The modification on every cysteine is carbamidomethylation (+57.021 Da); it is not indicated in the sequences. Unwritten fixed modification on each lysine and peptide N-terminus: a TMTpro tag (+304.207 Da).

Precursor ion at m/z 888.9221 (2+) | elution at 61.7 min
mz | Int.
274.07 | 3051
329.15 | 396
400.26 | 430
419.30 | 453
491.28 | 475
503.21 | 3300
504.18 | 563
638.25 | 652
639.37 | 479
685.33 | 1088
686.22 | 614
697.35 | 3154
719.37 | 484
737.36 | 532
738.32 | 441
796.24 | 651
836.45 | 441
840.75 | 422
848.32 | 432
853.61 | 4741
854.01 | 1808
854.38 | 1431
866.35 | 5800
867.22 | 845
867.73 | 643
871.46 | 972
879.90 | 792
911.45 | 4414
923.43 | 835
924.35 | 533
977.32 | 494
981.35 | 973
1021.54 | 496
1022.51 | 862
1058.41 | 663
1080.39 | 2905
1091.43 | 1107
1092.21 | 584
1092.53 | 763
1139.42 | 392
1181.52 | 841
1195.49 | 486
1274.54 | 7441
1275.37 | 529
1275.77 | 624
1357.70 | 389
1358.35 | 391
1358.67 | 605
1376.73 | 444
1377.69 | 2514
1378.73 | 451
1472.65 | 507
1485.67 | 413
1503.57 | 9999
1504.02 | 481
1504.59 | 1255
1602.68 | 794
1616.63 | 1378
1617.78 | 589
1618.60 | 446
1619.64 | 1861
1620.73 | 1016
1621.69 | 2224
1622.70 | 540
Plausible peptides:
- NYDVDFTDGGDVR	99%
Mods: only the fixed ones
Elemental formula: C70[13C]7H114N18[15N]2O28
Precursor error: +0.5 ppm
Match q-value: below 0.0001
Source protein: DNA double-strand break repair Rad50 ATPase (KY5_6483, A0A291QIF9)
Protein's organism: Streptomyces formicae
Precursor neutral mass: 1775.830 Da
Order not fixed by the main ion series: T7-D8, G9-D11
Identified fragments: 1503.57 b11+, 1274.54 b8+, 866.35 y8+, 911.45 b5+, 503.21 y5+, 697.35 b3+, 274.07 y2+, 1080.39 y10+, 981.35 y9+, 867.22 y8+ isotope, 1602.68 b12+, 879.90 parent-H2O++, 1058.41 b6+, 796.24 b4+, 1358.67 y12+, 504.18 y5+ isotope, 1275.37 b8+ isotope, 1195.49 y11+, 719.37 y7+, 491.28 y9++, 419.30 b1+, 848.32 y8-H2O+, 1485.67 b11-H2O+

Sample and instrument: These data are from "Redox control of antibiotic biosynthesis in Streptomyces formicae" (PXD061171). The sample was sourced from Streptomyces formicae. Proteins were subjected to digestion with trypsin. The instrument was Orbitrap Eclipse, and the fragmentation method was CID. Fragment tolerance: 0.5 m/z.